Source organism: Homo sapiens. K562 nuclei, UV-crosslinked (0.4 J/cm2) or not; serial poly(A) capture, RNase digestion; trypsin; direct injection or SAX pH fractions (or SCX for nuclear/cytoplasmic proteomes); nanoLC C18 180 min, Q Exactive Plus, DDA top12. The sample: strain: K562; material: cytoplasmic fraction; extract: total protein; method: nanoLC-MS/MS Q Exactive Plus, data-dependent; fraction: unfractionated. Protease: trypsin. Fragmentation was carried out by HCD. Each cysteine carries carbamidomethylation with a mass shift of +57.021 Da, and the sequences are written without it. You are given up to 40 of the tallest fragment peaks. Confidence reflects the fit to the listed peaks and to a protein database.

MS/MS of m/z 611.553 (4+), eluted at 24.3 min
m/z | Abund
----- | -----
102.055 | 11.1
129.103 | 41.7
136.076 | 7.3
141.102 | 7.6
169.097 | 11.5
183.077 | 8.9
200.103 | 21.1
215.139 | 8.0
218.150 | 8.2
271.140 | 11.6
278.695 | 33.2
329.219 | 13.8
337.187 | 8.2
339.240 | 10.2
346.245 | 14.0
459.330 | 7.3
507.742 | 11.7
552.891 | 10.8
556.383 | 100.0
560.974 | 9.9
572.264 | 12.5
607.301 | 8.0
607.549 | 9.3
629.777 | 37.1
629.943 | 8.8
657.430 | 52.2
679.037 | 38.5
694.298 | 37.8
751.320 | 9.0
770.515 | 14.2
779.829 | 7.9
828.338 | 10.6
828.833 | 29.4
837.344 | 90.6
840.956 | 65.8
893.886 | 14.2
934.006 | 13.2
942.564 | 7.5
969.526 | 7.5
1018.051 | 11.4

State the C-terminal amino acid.
Residue: lysine (K).

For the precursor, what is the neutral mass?
2442.183 Da. Working: subtract the proton mass 1.00728 from the m/z, then multiply by 4.

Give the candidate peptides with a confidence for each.
KRDHANYEEDENGDITPIKAK - 0.99

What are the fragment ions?
Imm-E at 102.06; y1-H2O at 129.10; Imm-Y at 136.08; internal IT at 215.14; y2 at 218.15; y5^2 at 278.70; y6^2 at 329.22; internal PIK at 339.24; y3 at 346.25; y4 at 459.33; b8^2 at 507.74; y5 at 556.38; b9^2 at 572.26; precursor-NH3^4 at 607.30; precursor-NH3^4+i at 607.55; b10^2 at 629.78; b16^3 at 629.94; y6 at 657.43; b11^2 at 694.30; b12^2 at 751.32; y7 at 770.52; b13^2 at 779.83; b14-H2O^2 at 828.34; b14-NH3^2 at 828.83; b14^2 at 837.34; b15^2 at 893.89; y9 at 942.56

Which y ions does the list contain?
y2, y3, y4, y5, y6, y7 and y9.

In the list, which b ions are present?
b8, b9, b10, b11, b12, b13, b14, b15 and b16.